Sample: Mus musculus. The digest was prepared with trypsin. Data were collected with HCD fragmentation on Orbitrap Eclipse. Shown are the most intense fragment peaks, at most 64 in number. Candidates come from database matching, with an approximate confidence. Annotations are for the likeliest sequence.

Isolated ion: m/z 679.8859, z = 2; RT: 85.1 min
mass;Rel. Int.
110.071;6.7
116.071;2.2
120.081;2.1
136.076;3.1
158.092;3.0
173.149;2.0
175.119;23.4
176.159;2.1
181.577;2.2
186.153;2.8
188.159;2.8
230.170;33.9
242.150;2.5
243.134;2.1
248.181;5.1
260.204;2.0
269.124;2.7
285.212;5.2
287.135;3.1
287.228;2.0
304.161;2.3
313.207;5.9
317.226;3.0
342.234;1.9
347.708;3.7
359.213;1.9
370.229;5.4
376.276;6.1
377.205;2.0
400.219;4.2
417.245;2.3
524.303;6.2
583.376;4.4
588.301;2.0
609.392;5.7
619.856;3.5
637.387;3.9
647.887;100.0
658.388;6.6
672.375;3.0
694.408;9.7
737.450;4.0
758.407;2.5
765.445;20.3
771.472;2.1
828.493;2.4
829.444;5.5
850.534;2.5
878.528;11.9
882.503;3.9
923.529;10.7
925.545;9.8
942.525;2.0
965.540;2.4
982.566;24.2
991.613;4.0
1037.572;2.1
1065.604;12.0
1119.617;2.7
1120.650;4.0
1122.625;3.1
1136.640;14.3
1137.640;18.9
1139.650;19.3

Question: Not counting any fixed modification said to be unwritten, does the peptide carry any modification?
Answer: Yes. To report: a TMT 6/10/11-plex tag on the N-terminus and oxidation on M1.

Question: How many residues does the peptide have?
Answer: 11 residues long.

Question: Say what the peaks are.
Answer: 175.119 -> y1 +R; 304.161 -> y2 +E; 417.245 -> y3 +L; 658.388 -> y6 +GAI; 771.472 -> y7 +I; 828.493 -> y8 +G; 925.545 -> y9 +P; 982.566 -> y10 +G; 377.205 -> b1 +[TMT6plex]-M[Oxidation]; 588.301 -> b4 +GPG; 758.407 -> b6 +IG; 829.444 -> b7 +A; 942.525 -> b8 +I; 158.092 -> y1-17; 287.135 -> y2-17; 400.219 -> y3-17; 965.540 -> y10-17; 370.229 -> b2-64; 524.303 -> b4-64; 637.387 -> b5-64; 694.408 -> b6-64; 765.445 -> b7-64; 878.528 -> b8-64; 991.613 -> b9-64; 1120.650 -> b10-64; 647.887 -> precursor-64(2+); 242.150 -> int(IGA); 230.170 -> tag ion

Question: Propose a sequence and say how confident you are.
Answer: [TMT6plex]-M[Oxidation]GPGIGAILER - confident, 99%

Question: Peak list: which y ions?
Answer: y1, y2, y3, y6, y7, y8, y9 and y10.

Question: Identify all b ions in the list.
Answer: b1, b4, b6, b7 and b8.